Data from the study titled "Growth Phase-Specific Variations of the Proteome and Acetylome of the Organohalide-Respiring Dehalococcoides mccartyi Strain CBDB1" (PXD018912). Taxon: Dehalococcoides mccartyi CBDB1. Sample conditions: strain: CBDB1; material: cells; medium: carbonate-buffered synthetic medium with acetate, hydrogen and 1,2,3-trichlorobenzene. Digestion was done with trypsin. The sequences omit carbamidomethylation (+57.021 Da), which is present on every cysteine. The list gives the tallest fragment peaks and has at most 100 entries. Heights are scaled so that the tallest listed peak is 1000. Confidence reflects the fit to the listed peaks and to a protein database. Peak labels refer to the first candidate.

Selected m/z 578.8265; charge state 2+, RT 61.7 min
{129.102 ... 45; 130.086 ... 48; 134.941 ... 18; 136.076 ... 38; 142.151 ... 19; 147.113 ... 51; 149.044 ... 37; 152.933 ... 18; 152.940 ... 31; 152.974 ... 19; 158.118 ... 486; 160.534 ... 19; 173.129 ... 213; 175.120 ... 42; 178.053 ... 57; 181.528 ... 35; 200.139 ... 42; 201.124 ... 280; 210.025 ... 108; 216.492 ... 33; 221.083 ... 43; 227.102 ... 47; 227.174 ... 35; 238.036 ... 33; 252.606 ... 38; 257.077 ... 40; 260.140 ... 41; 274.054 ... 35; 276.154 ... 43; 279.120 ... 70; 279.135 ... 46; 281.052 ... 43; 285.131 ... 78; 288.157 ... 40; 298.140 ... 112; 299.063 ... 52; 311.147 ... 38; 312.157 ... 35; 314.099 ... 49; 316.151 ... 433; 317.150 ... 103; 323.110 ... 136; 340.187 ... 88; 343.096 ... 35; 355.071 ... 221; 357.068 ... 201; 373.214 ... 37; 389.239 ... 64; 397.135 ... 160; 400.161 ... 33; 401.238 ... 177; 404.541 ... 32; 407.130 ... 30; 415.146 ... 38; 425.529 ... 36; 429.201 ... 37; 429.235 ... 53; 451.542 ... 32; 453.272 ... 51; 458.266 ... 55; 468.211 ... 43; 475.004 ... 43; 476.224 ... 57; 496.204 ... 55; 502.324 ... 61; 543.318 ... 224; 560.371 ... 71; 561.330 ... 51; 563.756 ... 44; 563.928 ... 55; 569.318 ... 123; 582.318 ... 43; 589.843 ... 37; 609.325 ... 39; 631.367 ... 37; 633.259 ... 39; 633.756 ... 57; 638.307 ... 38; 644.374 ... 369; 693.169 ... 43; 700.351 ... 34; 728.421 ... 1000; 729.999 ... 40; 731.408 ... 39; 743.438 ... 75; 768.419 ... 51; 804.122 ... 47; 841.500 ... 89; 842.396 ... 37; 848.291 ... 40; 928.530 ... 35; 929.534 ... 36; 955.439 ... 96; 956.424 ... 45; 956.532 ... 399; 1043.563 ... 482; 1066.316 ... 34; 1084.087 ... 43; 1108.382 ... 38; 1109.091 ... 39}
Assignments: 147.113 is y1, 276.154 is y2, 389.239 is y3, 502.324 is y4, 631.367 is y5, 728.421 is y6, 841.500 is y7, 956.532 is y8, 1043.563 is y9, 201.124 is b2, 316.151 is b3, 429.235 is b4, 768.419 is b7, 129.102 is y1-H2O, 130.086 is y1-NH3, 298.140 is b3-H2O, 173.129 is a2, 288.157 is a3, 401.238 is a4, 340.187 is internal-IPE, 453.272 is internal-IPEI, 582.318 is internal-PEIIE
Best match: ISDIPEIIEK (almost certain, 99%)
Calculated monoisotopic mass: 1155.6387 Da; Precursor mass error: -0.2 ppm; Share of listed intensity explained: 44%; Bonds covered: 9 of 9; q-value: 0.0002; Protein match: [Fe] hydrogenase, HymB subunit (hymB, A0A916KM88); Protein positions: 97-106; Protein's organism: Dehalococcoides mccartyi; Observed mass: 1155.638 Da; Residues whose order the peaks leave open: none